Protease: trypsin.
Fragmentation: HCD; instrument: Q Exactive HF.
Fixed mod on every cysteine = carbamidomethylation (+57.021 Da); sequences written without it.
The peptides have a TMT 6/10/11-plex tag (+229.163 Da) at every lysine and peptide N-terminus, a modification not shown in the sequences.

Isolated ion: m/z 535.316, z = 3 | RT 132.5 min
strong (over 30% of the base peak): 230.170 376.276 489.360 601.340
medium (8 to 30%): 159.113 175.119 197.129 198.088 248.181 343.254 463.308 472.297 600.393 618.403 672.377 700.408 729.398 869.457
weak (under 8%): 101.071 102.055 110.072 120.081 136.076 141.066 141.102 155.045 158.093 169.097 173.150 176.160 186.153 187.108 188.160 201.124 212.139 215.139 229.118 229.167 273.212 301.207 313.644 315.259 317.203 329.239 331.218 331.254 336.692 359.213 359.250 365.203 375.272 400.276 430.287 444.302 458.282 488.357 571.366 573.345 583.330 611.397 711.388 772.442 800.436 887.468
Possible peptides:
#1 LEEAGASVELK: 0.99
Theoretical neutral mass: 1602.9234 Da
Explained intensity: 68%
Backbone bonds with an ion: 10 of 10
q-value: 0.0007
Precursor neutral mass: 1602.926 Da
Residues the ladder does not order: none
Annotation: 102.055 -> imm E, 159.113 -> int(SV-CO), 169.097 -> int(SV-H2O), 187.108 -> int(SV), 201.124 -> int(VE-CO), 229.118 -> int(VE), 230.170 -> cleaved tag, 315.259 -> a1, 343.254 -> b1, 359.250 -> y1-NH3, 376.276 -> y1, 444.302 -> a2, 472.297 -> b2, 489.360 -> y2, 573.345 -> a3, 583.330 -> b3-H2O, 600.393 -> y3-H2O, 601.340 -> b3, 618.403 -> y3, 672.377 -> b4, 711.388 -> b5-H2O, 729.398 -> b5, 772.442 -> a6, 800.436 -> b6, 869.457 -> b7-H2O, 887.468 -> b7